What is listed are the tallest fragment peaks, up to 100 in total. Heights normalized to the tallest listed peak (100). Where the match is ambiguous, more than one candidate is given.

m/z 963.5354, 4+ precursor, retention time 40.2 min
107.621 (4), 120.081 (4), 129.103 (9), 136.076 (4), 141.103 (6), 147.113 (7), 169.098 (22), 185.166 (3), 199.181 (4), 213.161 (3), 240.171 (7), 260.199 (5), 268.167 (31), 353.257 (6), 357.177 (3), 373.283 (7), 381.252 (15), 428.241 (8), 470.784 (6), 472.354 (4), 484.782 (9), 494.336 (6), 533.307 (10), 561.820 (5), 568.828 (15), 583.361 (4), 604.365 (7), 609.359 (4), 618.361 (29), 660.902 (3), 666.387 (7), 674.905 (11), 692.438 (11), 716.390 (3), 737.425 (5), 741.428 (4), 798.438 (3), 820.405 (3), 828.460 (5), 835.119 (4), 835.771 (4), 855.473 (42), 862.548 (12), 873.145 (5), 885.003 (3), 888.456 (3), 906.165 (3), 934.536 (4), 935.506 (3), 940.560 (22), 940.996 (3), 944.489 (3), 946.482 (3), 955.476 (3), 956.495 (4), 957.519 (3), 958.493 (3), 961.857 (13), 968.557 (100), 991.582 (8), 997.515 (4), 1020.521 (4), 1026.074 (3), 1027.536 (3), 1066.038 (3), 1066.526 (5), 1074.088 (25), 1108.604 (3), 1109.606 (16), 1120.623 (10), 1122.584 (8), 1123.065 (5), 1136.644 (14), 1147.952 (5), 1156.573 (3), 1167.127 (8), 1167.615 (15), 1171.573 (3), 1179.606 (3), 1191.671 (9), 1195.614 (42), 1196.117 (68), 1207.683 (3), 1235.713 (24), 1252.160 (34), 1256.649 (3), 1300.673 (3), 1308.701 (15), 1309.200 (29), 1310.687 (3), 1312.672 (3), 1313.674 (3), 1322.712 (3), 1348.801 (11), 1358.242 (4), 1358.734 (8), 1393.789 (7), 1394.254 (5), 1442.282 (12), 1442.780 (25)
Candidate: AREILSAGGIPAVIIGDAPGIKDKDAMAEEGLGYVLIK
P(correct): 0.99
Formula: C172H288N44O53S | Error: +5.5 ppm | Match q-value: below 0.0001 | Protein match: F420-dependent methylenetetrahydromethanopterin dehydrogenase (mtd, Q6M099) | Organism: Methanococcus maripaludis | Neutral mass: 3850.112 Da | Residues the ladder does not order: A1-L5, S6-A7, P19-A26, G31-L32, G33-Y34
Interpreted peaks: [(147.113, "y1"), (260.199, "y2"), (373.283, "y3"), (472.354, "y4"), (692.438, "y6"), (862.548, "y8"), (991.582, "y9"), (1120.623, "y10"), (1191.671, "y11"), (1322.712, "y12"), (1074.088, "y20++"), (716.390, "y20+++"), (1109.606, "y21++"), (1167.127, "y22++"), (1195.614, "y23++"), (1252.160, "y24++"), (835.119, "y24+++"), (1308.701, "y25++"), (1358.242, "y26++"), (1442.282, "y28++"), (961.857, "y28+++"), (583.361, "b5"), (741.428, "b7"), (798.438, "b8"), (855.473, "b9"), (428.241, "b9++"), (968.557, "b10"), (484.782, "b10++"), (533.307, "b11++"), (1136.644, "b12"), (568.828, "b12++"), (1235.713, "b13"), (618.361, "b13++"), (1348.801, "b14"), (674.905, "b14++"), (129.103, "y1-H2O"), (609.359, "b13-H2O++"), (666.387, "b14-NH3++"), (940.560, "a10"), (141.103, "int PA-CO"), (169.098, "int PA"), (185.166, "int VI-CO"), (213.161, "int VI"), (268.167, "int GIP"), (357.177, "int IGDA"), (381.252, "int IPAV"), (494.336, "int PAVII"), (136.076, "immonium Y"), (1196.117, "y23++ isotope"), (1309.200, "y25++ isotope"), (1358.734, "y26++ isotope"), (1442.780, "y28++ isotope")]

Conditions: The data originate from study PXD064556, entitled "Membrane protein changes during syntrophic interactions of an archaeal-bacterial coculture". Species in the dataset: Nitratidesulfovibrio vulgaris str. Hildenborough and Methanococcus maripaludis S2. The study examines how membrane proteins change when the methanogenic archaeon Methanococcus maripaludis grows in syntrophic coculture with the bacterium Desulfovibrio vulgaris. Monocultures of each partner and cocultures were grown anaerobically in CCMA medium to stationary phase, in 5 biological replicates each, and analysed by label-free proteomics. Recorded for this sample: material: whole cells; medium: CCMA medium, anaerobic, 37 °C; time: stationary phase. The peptides come from proteins digested with trypsin. Acquired on Orbitrap Exploris 480 with HCD.